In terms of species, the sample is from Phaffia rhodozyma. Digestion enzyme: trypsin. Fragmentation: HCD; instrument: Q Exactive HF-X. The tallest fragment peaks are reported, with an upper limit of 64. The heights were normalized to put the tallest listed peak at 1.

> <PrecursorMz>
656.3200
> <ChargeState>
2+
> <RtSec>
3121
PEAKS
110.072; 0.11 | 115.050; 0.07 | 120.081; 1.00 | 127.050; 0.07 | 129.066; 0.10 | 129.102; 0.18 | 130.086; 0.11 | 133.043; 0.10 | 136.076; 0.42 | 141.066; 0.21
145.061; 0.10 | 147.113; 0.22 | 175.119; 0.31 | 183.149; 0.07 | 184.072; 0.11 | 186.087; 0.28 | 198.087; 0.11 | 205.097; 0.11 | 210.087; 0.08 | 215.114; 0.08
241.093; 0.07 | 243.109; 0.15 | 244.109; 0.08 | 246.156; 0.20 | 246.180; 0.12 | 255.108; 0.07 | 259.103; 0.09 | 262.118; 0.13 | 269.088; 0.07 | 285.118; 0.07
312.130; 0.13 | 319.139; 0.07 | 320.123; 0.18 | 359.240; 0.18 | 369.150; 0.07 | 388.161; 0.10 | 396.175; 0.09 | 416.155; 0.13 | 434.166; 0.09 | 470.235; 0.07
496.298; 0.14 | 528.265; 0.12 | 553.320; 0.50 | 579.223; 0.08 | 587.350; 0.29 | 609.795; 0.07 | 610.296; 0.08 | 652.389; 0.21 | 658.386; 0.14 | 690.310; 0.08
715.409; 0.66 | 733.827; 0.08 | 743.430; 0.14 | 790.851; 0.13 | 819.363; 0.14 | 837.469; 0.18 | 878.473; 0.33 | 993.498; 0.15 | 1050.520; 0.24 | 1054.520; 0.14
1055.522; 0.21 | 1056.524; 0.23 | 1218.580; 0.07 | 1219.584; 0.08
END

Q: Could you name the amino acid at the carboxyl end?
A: Lysine, written K.

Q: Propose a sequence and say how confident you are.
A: GGFGDYGAGGQVVK
ID confidence: high, 99%

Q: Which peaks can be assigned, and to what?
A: 120.08 (imm F), 715.41 (y_8+), 136.08 (imm Y), 878.47 (y_9+), 587.35 (y_6+), 1050.52 (y_11+), 147.11 (y_1+), 320.12 (internal FGD), 129.10 (y_1-H2O+), 993.50 (y_10+), 658.39 (y_7+), 262.12 (b_3+), 416.16 (b_5-H2O+), 246.18 (y_2+), 130.09 (y_1-NH3+), 205.10 (internal GF), 129.07 (internal GA), 434.17 (b_5+), 244.11 (b_3-H2O+), 579.22 (b_6-H2O+), 319.14 (b_4+), 115.05 (b_2+)
Probable second peptide in the scan: GGAGSGGGSC[Carbamidomethyl]YGC[Carbamidomethyl]GQVGHLAR, charge 3, m/z 655.62; its peaks: 175.12 (y_1+), 186.09 (b_3+), 243.11 (b_4+), 246.16 (y_2+), 359.24 (y_3+), 496.30 (y_4+), 553.32 (y_5+), 652.39 (y_6+), 837.47 (y_8+), 1054.52 (y_10+)